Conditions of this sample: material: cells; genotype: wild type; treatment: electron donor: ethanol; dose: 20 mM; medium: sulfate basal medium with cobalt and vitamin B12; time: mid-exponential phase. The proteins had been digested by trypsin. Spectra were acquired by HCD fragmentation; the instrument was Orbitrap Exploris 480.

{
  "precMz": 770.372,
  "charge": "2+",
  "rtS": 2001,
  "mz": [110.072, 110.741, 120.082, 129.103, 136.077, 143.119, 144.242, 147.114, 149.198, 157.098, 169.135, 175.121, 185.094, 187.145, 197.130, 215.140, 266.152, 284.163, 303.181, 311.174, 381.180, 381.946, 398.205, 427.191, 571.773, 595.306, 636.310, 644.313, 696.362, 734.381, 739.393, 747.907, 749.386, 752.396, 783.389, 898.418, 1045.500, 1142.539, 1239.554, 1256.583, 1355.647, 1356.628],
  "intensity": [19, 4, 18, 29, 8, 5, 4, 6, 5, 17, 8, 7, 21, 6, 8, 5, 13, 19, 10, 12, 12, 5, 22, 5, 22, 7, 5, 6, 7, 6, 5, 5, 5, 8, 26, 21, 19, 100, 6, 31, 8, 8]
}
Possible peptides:
* SPVNPFDSTAMFAR, confident, 99%
Cleavages seen: 8 of 13
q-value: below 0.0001
Measured neutral mass: 1538.729 Da
Stretches of unproven order: S1-P2, P5-F6, A10-A13
Fragment matches: immonium F at 120.082, a2 at 157.098, int. PV-CO at 169.135, y1 at 175.121, b2 at 185.094, int. PV at 197.130, b3-H2O at 266.152, b3 at 284.163, int. PVN at 311.174, b4-NH3 at 381.180, b4 at 398.205, y10^2 at 571.773, y5 at 595.306, y6 at 696.362, y7 at 783.389, y8 at 898.418, y10 at 1142.539, y11-NH3 at 1239.554, y11 at 1256.583, y12 at 1355.647